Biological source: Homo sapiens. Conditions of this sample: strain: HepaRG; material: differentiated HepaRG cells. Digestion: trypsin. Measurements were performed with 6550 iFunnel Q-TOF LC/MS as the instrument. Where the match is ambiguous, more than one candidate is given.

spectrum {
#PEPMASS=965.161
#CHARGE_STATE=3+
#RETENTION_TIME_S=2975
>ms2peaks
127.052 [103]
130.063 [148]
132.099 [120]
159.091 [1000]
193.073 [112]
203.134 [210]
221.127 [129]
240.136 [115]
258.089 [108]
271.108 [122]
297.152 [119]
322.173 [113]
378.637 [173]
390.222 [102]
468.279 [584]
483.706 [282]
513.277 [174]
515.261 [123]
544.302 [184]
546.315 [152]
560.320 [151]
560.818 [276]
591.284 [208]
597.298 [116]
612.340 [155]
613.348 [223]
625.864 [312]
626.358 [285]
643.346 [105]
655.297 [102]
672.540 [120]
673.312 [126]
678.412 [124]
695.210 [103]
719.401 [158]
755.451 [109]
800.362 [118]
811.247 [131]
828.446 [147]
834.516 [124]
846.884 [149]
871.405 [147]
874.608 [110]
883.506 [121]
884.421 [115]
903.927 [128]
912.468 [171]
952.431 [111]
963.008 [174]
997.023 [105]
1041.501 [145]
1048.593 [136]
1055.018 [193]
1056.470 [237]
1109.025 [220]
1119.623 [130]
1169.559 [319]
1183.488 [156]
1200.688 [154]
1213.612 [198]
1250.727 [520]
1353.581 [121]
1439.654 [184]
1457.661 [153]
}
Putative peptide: LPEEWSQWLGGSSWPGYVRPLPPAAI, 90%
PTMs: none | Chemical formula: C138H197N33O36 | Bonds covered: 10 of 25 | Source protein: Heat shock protein beta-1 (HSPB1, P04792) | Species: Homo sapiens | Order not shown by the fragments: L1-W5, S6-W8, G10-S13, P15-V18, P20-L21, P22-A24
Assigned peaks:
  132.099 y1
  159.091 W immonium
  203.134 y2
  322.173 b3-H2O
  468.279 y5
  515.261 SQWL internal
  625.864 y12(2+)
  655.297 b5
  678.412 y7
  834.516 y8
  1056.470 b8
  1169.559 b9
  1213.612 b21(2+)
  1250.727 y12
  1353.581 b12-NH3
  1439.654 b13-H2O
  1457.661 b13